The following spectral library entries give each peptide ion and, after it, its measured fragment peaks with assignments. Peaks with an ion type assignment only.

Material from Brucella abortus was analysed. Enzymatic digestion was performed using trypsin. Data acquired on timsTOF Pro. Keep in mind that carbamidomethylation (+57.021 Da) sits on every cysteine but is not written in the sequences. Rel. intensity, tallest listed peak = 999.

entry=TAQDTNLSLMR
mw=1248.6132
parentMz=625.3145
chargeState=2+
#ProductMz	Abundance	Annotation
1059.526	999	y9-H2O
506.275	840	y4
834.451	669	y7
1077.531	470	y9
949.478	461	y8
733.402	453	y6
619.360	401	y5
539.271	387	y9^2
1249.614	251	parent
1060.508	222	y9-NH3
419.243	208	y3
306.158	118	y2
1131.542	109	y10-NH3
744.357	109	b7
416.178	107	b4
517.226	94	b5
727.324	70	b7-NH3
631.268	45	b6
459.181	40	int. QDTN
488.265	39	y4-H2O
574.790	36	y10^2
816.445	36	y7-H2O
499.213	34	b5-H2O
244.093	34	int. QD
566.274	32	y10-NH3^2
402.220	31	y3-NH3
Estimated probability: 99%